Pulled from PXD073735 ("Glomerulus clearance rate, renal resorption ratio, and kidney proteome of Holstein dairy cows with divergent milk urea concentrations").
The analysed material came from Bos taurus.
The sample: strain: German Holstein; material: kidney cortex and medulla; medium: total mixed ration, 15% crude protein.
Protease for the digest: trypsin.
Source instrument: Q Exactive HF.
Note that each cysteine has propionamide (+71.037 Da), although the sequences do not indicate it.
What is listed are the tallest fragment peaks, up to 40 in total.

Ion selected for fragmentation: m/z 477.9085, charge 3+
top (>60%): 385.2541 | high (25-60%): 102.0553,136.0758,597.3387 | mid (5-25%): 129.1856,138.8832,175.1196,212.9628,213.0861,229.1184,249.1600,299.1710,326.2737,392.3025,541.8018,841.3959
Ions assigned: y1+ 175.1196, y3+ 385.2541, y5+ 597.3387, y5++ 299.1710, a2+ 249.1600, int PD 213.0861, int VE 229.1184, immonium E 102.0553, immonium Y 136.0758
Proposed peptide: YLGDASVEPDPLR
Conf.: highly likely, 90%
Modified residues: none
Molecular formula: C63H98N16O22
Calculated mass: 1430.7042 Da
Precursor error: -0.3 ppm
Intensity explained: 78%
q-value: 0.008
Stretches of unproven order: Y1-E8, P9-D10, P11-L12